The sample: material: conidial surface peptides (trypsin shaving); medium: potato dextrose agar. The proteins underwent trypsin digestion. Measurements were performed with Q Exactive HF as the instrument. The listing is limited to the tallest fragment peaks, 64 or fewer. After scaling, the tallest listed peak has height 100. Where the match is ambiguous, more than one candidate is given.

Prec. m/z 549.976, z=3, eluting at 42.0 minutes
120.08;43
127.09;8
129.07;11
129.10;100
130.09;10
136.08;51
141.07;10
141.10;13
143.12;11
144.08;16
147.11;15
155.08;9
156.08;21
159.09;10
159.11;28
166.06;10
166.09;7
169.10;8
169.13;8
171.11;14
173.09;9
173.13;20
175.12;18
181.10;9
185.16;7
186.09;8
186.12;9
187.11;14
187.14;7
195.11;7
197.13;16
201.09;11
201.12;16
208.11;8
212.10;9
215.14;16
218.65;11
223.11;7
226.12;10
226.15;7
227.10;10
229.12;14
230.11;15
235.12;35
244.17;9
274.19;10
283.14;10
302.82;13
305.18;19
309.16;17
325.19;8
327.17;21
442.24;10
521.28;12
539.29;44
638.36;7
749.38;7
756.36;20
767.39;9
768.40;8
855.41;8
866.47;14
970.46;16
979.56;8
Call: LTQPTQIVEVPHSAK, confident, 99%
Elemental formula: C73H122N20O23; Explained intensity: 35%; Cleavages seen: 8 of 14; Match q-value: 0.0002; Measured neutral mass: 1646.906 Da
Fragment annotation: y1 = 147.11; y3 = 305.18; y4 = 442.24; y5 = 539.29; y6 = 638.36; y8 = 866.47; y9 = 979.56; b2 = 215.14; y1-H2O = 129.10; y1-NH3 = 130.09; y2-NH3 = 201.12; y5-H2O = 521.28; b2-H2O = 197.13; b3-H2O = 325.19; a2 = 187.14; int(TQP-H2O) = 309.16; int(TQP) = 327.17